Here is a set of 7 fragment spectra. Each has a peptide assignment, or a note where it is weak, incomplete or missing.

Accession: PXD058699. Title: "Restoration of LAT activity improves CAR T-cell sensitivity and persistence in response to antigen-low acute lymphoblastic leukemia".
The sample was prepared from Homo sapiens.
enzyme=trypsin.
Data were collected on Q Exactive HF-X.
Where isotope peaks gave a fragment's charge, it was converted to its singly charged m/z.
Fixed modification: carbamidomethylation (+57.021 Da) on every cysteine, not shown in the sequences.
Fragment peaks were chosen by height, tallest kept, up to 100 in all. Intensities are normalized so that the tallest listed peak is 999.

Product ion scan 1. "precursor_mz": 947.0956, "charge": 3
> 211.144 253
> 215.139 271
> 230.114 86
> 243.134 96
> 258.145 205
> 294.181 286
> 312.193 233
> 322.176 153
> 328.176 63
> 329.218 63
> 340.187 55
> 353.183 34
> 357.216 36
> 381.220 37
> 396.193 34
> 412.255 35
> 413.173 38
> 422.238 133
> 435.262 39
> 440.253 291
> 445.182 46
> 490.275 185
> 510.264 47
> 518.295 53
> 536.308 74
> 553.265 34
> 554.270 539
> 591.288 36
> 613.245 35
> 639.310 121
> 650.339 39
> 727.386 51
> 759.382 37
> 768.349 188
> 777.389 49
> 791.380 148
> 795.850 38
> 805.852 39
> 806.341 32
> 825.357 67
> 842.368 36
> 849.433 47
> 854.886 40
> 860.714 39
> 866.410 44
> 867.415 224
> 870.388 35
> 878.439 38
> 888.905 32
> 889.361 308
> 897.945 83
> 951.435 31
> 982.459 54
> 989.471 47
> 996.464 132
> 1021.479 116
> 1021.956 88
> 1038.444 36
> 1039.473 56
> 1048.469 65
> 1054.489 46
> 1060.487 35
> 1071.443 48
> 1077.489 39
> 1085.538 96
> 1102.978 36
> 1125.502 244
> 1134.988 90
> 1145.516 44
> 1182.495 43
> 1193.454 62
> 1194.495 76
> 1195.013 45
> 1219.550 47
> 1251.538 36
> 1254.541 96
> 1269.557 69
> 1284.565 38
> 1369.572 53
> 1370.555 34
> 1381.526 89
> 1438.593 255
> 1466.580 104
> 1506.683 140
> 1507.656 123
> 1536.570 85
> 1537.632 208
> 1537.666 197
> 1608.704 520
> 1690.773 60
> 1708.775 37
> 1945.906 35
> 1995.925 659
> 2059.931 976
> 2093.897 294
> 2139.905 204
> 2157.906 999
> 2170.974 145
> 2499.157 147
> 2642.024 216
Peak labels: 328.176: y2, 554.270: y4, 889.361: y7, 445.182: y7++, 1193.454: y10, 1381.526: y12, 2157.906: y20, 243.134: b2, 340.187: b3, 490.275: y4-CH4SO, 791.380: y7-H3PO4, 825.357: y7-CH4SO, 396.193: y7-H3PO4++, 1038.444: y9-H3PO4, 1182.495: y11-H3PO4, 2059.931: y20-H3PO4, 2093.897: y20-CH4SO, 2139.905: y20-H2O, 2499.157: y24-H3PO4, 322.176: b3-H2O, 435.262: b4-H2O, 536.308: b5-H2O, 1134.988: b22-NH3++, 215.139: a2, 312.193: a3, 353.183: internal PPSA, 440.253: internal PLTQ
Possible identities:
1) ELPLTQPPSAHSSITSGSCPGT(ph)PEM(ox)R(+6): probable, 90%
Molecular formula: C108[13C]6H186N33O45PS2
Intensity explained: 44%
Bonds covered: 8 of 25
Observed mass: 2838.265 Da

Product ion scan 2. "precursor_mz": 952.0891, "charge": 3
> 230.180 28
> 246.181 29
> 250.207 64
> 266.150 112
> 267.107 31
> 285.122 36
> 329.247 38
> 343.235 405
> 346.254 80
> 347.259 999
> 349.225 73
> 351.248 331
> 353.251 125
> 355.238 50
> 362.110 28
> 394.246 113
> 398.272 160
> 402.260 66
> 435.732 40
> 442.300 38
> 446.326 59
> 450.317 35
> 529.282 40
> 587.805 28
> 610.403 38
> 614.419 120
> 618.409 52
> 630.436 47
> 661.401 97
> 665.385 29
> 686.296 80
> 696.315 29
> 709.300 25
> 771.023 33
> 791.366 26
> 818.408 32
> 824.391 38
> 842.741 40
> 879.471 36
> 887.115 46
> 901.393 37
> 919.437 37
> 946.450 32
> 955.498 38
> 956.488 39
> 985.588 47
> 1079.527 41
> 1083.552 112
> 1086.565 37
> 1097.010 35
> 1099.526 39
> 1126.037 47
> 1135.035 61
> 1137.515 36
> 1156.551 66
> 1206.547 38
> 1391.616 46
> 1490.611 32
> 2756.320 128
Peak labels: nothing assigned
Possible identities: no reliable match
Observed mass: 2853.245 Da

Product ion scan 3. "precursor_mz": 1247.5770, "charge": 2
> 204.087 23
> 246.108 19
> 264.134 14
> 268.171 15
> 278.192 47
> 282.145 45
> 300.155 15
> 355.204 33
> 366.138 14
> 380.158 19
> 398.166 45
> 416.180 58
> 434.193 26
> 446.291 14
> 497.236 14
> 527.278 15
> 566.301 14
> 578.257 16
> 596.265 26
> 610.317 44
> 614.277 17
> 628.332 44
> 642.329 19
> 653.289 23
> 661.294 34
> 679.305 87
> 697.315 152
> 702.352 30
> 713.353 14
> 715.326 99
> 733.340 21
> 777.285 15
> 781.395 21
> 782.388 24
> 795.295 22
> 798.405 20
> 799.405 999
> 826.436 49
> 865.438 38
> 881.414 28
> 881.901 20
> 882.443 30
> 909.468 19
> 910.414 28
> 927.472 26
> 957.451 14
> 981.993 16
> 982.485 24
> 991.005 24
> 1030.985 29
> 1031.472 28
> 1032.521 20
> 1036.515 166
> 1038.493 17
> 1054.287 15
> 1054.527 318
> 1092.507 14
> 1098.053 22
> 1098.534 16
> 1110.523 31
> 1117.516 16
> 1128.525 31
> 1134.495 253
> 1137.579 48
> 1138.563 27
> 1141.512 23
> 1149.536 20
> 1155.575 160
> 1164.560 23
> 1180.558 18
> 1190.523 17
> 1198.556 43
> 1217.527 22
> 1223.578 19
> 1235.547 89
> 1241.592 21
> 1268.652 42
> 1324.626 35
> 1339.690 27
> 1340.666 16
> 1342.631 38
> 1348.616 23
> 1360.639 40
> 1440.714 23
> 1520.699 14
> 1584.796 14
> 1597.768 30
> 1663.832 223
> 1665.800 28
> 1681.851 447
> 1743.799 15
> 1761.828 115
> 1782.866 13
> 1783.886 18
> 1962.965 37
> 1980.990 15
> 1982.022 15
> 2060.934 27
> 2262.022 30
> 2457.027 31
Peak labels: 268.171: y2, 355.204: y3, 702.352: y6, 799.405: y7, 1134.495: y10, 1235.547: y11, 1348.616: y12, 1520.699: y14, 1761.828: y17, 881.414: y17++, 1030.985: y20++, 246.108: b3, 434.193: b5, 733.340: b8, 781.395: y7-H2O, 782.388: y7-NH3, 882.443: y8-H3PO4, 1036.515: y10-H3PO4, 1137.579: y11-H3PO4, 1217.527: y11-H2O, 1663.832: y17-H3PO4, 1743.799: y17-H2O, 1962.965: y20-H3PO4, 981.993: y20-H3PO4++, 1032.521: y21-H3PO4++, 416.180: b5-H2O, 614.277: b7-H2O, 715.326: b8-H2O, 1128.525: b13-H2O, 1241.592: b14-H2O, 1342.631: b15-H2O, 1597.768: b18-H3PO4, 264.134: internal PPS-H2O, 282.145: internal PPS, 300.155: internal TPT
Possible identities:
1) SGTSTPTTPGSTAITPGT(ph)PPSYSSR(+6): favoured, 75%
2) SGTSTPTTPGST(ph)AITPGTPPSYSSR(+6): outside chance, 15%
The doubt is over which residue is modified.
Observed mass: 2493.139 Da

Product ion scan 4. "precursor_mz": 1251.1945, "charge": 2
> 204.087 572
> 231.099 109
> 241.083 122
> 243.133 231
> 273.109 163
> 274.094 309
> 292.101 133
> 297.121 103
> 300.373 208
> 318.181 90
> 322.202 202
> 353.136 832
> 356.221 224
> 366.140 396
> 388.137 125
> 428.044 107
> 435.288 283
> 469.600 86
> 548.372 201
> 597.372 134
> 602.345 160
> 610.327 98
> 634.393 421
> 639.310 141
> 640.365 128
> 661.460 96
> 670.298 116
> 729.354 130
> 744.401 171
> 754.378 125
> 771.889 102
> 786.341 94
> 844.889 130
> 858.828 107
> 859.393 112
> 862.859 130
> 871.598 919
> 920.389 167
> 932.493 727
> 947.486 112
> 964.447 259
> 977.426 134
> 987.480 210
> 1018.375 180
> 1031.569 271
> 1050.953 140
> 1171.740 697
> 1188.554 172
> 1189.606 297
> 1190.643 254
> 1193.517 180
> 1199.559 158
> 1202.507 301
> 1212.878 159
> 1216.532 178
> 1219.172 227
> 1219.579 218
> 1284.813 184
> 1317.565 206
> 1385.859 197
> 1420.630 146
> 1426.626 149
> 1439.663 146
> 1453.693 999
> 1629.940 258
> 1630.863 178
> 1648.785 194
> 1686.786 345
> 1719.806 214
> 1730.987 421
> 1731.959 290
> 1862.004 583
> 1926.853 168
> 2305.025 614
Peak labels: 322.202: y3, 435.288: y4, 548.372: y5, 661.460: y6, 871.598: y8, 1171.740: y11, 1284.813: y12, 1385.859: y13, 1629.940: y15, 1730.987: y16, 1862.004: y17, 640.365: b6, 987.480: b9, 634.393: y12-NH3++, 754.378: b7-NH3, 1199.559: b11-H2O
Possible identities:
1) VELNALMTDETISNVPILILGNK(+4): secure, 99%
Molecular formula: C110H185[2H]4N27O36S
Intensity explained: 28%
Bonds covered: 12 of 22
Observed mass: 2500.374 Da

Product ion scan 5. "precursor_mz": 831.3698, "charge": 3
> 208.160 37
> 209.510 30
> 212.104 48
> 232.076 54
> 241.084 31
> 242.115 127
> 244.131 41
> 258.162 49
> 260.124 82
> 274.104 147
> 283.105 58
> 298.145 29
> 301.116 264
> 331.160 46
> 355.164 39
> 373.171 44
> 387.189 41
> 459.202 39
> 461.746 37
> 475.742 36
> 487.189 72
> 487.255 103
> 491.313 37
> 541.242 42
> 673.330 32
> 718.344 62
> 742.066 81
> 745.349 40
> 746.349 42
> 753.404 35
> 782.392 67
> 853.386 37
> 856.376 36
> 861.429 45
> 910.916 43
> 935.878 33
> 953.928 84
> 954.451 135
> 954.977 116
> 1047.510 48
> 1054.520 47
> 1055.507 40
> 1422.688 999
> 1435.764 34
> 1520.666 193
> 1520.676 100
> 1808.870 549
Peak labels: 208.160: y2, 1520.666: y14, 953.928: y18++, 301.116: b3, 487.189: b4, 1054.520: y10-H3PO4, 1422.688: y14-H3PO4, 861.429: y17-H3PO4++, 1808.870: y18-H3PO4, 1047.510: y20-H3PO4++, 283.105: b3-H2O, 459.202: a4, 274.104: internal SDA, 373.171: internal VSDA, 387.189: internal SDAL
Possible identities:
1) DGQWVSDALPAAEGGS(ph)R(+6)DQEEGK(+4): probable, 90%
Molecular formula: C93[13C]6H149[2H]4N30O43P
Intensity explained: 60%
Bonds covered: 5 of 22
Observed mass: 2491.088 Da

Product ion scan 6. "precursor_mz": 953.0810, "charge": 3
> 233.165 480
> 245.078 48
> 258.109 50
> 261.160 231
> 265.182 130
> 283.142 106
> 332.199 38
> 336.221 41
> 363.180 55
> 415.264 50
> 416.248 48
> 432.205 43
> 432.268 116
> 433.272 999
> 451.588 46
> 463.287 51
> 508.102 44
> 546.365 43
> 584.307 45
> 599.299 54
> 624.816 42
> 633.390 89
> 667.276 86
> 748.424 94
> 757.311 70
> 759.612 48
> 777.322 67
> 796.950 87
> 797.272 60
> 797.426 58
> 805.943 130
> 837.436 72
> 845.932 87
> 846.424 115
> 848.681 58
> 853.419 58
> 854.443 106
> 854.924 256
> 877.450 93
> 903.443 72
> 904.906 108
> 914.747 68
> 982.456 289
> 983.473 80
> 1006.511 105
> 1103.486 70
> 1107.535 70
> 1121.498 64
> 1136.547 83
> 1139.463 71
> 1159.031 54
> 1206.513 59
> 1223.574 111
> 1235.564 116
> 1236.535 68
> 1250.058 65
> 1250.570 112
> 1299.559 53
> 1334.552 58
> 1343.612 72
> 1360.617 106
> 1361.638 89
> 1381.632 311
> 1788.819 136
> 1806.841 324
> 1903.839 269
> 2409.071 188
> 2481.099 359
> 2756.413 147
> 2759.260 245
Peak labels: 265.182: y2, 336.221: y3, 433.272: y4, 546.365: y5, 633.390: y6, 748.424: y7, 877.450: y8, 1006.511: y9, 1107.535: y10, 261.160: b2, 332.199: b3, 853.419: b7, 982.456: b8, 1136.547: b10, 1223.574: b11, 1381.632: b13, 415.264: y4-H2O, 416.248: y4-NH3, 1250.058: y24-H3PO4++, 1206.513: b11-NH3, 233.165: a2, 245.078: internal DE, 283.142: internal PAN, 1250.570: y24-H3PO4++ isotope
Possible identities:
1) FLADEDR(+6)EPGSSASS(ph)DTEEDSLPANK(+4): uncertain, 55%
2) FLADEDR(+6)EPGSSAS(ph)SDTEEDSLPANK(+4): outside chance, 30%
3) FLADEDR(+6)EPGSSASSDT(ph)EEDSLPANK(+4): outside chance, 5%
The doubt is over which residue is modified.
Observed mass: 2856.221 Da

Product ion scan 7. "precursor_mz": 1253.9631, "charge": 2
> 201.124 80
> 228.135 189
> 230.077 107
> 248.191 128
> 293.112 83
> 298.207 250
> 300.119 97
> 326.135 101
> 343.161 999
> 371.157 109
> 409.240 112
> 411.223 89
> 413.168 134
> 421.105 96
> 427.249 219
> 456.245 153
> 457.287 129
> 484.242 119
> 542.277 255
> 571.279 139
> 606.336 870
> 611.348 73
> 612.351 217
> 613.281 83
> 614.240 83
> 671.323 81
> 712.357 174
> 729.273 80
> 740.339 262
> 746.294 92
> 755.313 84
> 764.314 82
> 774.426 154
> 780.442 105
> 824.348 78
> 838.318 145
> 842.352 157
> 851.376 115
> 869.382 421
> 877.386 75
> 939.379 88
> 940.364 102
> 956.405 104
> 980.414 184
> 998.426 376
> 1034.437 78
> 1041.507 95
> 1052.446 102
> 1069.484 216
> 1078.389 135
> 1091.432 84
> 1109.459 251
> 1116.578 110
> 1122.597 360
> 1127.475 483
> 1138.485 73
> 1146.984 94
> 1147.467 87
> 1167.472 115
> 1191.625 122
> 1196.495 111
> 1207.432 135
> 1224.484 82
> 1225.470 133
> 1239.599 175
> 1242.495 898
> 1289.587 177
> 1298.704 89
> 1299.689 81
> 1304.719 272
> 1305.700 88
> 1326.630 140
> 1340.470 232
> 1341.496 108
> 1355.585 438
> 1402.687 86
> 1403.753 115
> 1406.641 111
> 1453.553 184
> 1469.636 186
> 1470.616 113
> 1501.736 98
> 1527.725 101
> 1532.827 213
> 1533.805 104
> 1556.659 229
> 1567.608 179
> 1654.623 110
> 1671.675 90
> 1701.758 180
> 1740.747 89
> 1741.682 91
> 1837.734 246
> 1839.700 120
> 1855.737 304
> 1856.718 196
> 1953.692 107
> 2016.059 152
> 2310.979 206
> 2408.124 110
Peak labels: 298.207: y2, 427.249: y3, 542.277: y4, 671.323: y5, 838.318: y6, 1340.470: y10, 1453.553: y11, 1567.608: y12, 1654.623: y13, 228.135: b2, 343.161: b3, 456.245: b4, 571.279: b5, 1167.472: b10, 409.240: y3-H2O, 740.339: y6-H3PO4, 869.382: y7-H3PO4, 998.426: y8-H3PO4, 1078.389: y8-H2O, 1127.475: y9-H3PO4, 1207.432: y9-H2O, 1242.495: y10-H3PO4, 1355.585: y11-H3PO4, 1469.636: y12-H3PO4, 1556.659: y13-H3PO4, 1671.675: y14-H3PO4, 1953.692: y16-H3PO4, 326.135: b3-NH3, 755.313: b7-H3PO4, 842.352: b8-H3PO4, 956.405: b9-H3PO4, 1069.484: b10-H3PO4, 230.077: internal ND
Possible identities:
1) LNDLDS(ph)DSNLDEEES(ph)EDEFK(+4): secure, 99%
Molecular formula: C95H141[2H]4N23O52P2
Intensity explained: 46%
Bonds covered: 13 of 19
Observed mass: 2505.912 Da